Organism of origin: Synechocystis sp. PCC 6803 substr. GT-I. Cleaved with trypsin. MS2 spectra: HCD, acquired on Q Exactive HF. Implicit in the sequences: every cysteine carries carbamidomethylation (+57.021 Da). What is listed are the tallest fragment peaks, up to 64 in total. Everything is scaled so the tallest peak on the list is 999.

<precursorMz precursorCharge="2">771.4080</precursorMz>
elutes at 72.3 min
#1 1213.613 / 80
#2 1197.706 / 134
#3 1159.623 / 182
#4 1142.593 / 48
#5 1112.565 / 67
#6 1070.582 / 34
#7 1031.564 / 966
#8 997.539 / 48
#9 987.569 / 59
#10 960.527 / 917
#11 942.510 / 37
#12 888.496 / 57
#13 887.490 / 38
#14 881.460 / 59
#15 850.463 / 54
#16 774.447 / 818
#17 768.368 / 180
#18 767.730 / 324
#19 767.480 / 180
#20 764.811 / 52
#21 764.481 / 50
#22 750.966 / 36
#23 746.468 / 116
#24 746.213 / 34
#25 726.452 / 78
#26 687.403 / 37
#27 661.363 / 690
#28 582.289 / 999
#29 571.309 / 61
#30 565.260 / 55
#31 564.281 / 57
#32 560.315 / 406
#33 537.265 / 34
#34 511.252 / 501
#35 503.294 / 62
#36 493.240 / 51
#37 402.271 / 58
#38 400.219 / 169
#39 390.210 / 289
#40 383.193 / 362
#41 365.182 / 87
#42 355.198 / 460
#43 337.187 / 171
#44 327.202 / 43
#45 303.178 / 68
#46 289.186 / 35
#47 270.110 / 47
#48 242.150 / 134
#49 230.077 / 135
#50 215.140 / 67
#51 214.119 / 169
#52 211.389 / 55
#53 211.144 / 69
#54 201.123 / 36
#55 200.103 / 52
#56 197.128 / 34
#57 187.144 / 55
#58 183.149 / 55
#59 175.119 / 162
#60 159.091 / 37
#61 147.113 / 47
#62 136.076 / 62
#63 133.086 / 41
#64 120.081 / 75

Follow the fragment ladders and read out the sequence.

Precursor neutral mass is 1540.801 Da (m/z 771.4080, charge state 2+).

From a start of water plus a proton (19.018), the y ions read from the C-terminal end:
y1 175.119: +156.101 = R
y2 303.178: +128.059 = Q
y3 390.210: +87.032 = S
y4 503.294: +113.084 = L/I
y5 560.315: +57.021 = G
y6 661.363: +101.048 = T
y7 774.447: +113.084 = L/I
y8 960.527: +186.080 = W
y9 1031.564: +71.037 = A
y10 1159.623: +128.059 = Q
Step from the last y ion to MH+: 382.19 = residues left unassigned

Beginning at a proton (1.007), read the b ions from the N-terminus:
b? 270.110: +269.103 = residues left unassigned
b? 383.193: +113.083 = L/I
b? 511.252: +128.059 = Q
b? 582.289: +71.037 = A
b? 768.368: +186.079 = W
b? 881.460: +113.092 = L/I

So far the sequence reads (269.103 Da)LQAWLTGLSQR, with masses in place of the unread parts. L stands for leucine or isoleucine, which have the same mass.

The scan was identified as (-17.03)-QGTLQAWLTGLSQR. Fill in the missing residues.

(-17.03)-QGT weighs 269.101, for the gap of 269.103.
Peptide mass: 1540.800 Da (calculated).

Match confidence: 0.99
Marked peaks:
159.091  imm. W
175.119  y1+
187.144  TL-CO internal
197.128  TL-H2O internal
200.103  QA internal
201.123  LS internal
215.140  TL internal
242.150  LQ internal
270.110  b3+
303.178  y2+
355.198  a4+
365.182  b4-H2O+
383.193  b4+
390.210  y3+
400.219  GTLQ internal
493.240  b5-H2O+
503.294  y4+
511.252  b5+
560.315  y5+
564.281  b6-H2O+
565.260  b6-NH3+
571.309  y10-H2O++
582.289  b6+
661.363  y6+
768.368  b7+
774.447  y7+
881.460  b8+
942.510  y8-H2O+
960.527  y8+
1031.564  y9+
1142.593  y10-NH3+
1159.623  y10+